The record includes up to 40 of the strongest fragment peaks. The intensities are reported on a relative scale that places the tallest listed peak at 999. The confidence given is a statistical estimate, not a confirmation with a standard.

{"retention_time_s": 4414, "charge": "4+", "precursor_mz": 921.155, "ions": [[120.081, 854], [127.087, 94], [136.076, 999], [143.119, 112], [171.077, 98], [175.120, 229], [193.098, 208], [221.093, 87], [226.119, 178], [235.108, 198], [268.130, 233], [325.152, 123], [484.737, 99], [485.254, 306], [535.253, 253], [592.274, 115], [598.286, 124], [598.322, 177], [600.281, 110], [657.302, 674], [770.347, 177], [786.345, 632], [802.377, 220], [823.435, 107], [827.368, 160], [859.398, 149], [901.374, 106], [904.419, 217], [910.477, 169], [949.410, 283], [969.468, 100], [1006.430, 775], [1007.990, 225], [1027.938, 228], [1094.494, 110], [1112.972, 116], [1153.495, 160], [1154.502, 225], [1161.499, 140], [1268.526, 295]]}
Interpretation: GSQGSQGPAGPP(ox)GP(ox)PGPP(ox)GP(ox)PGPSGGGYDFGYEGDFYR
Confidence: very low, 5%
Close rivals: GSQGSQGPAGP(ox)PGP(ox)P(ox)GPP(ox)GPPGPSGGGYDFGYEGDFYR [very low, 5%]; GSQGSQGPAGP(ox)PGP(ox)PGPP(ox)GPP(ox)GPSGGGYDFGYEGDFYR [very low, 5%]; GSQGSQGPAGP(ox)PGPP(ox)GPP(ox)GP(ox)PGPSGGGYDFGYEGDFYR [very low, 5%]
Positional isomers that this scan does not fully resolve.
Neutral mass: 3680.591 Da
Peak labels (first sequence): 136.076: imm(Y), 120.081: imm(F), 1006.430: y8+, 657.302: y5+, 786.345: y6+, 485.254: y3+, 1268.526: y10+, 949.410: y7+, 535.253: int. PP(ox)GP(ox)PG, 268.130: int. GPP(ox), 175.120: y1+, 1154.502: y9+ isotope, 193.098: int. GY-CO, 226.119: int. GPA, 770.347: b9+, 827.368: b10+, 1153.495: y9+, 325.152: int. GPP(ox)G, 1094.494: b13+, 600.281: y4+, 171.077: int. P(ox)G, 221.093: int. GY

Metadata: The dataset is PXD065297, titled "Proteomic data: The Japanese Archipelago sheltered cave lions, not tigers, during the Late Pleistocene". Sample details: organism: Panthera leo; material: bone; setting: modern museum specimen; extract: ammonium bicarbonate extraction, trypsin digestion. The digest was prepared with trypsin. The instrument in this experiment was Orbitrap Exploris 480; ions were fragmented by HCD.